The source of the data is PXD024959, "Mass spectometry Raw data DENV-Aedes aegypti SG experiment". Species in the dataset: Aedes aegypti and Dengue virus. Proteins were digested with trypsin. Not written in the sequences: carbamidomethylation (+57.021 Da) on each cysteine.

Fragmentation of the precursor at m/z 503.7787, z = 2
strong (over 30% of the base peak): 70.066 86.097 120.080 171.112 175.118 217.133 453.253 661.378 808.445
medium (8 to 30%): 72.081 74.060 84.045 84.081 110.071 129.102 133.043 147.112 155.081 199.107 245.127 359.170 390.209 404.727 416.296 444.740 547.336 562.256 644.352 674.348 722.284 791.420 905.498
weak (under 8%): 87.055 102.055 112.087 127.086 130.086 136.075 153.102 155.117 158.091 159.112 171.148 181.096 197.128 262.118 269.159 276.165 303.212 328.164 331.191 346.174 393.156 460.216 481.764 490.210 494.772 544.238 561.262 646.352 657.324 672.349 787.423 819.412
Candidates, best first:
1. TPFNMLKR | 0.99
Modified residues: none
Chemical formula: C45H75N13O11S
Calculated mass: 1005.5430 Da
Precursor neutral mass: 1005.543 Da
Peptide ends: one end was not made by the enzyme
Residues whose order the peaks leave open: none
Fragment assignments:
* 70.066 = immonium P
* 74.060 = a(1)
* 84.081 = immonium K-NH3
* 86.097 = immonium L/I
* 87.055 = immonium N
* 112.087 = immonium R-NH3
* 120.080 = immonium F
* 158.091 = y(1)-NH3
* 171.112 = a(2)
* 175.118 = y(1)
* 181.096 = b(2)-H2O
* 199.107 = b(2)
* 217.133 = internal-PF-CO
* 245.127 = internal-PF
* 262.118 = internal-FN
* 303.212 = y(2)
* 328.164 = b(3)-H2O
* 331.191 = y(5)²⁺
* 346.174 = b(3)
* 359.170 = internal-PFN
* 393.156 = internal-FNM
* 404.727 = y(6)²⁺
* 416.296 = y(3)
* 444.740 = y(7)-NH3²⁺
* 453.253 = y(7)²⁺
* 460.216 = b(4)
* 490.210 = internal-PFNM
* 494.772 = precursor-H2O²⁺
* 547.336 = y(4)
* 644.352 = y(5)-NH3
* 661.378 = y(5)
* 791.420 = y(6)-NH3
* 808.445 = y(6)
* 905.498 = y(7)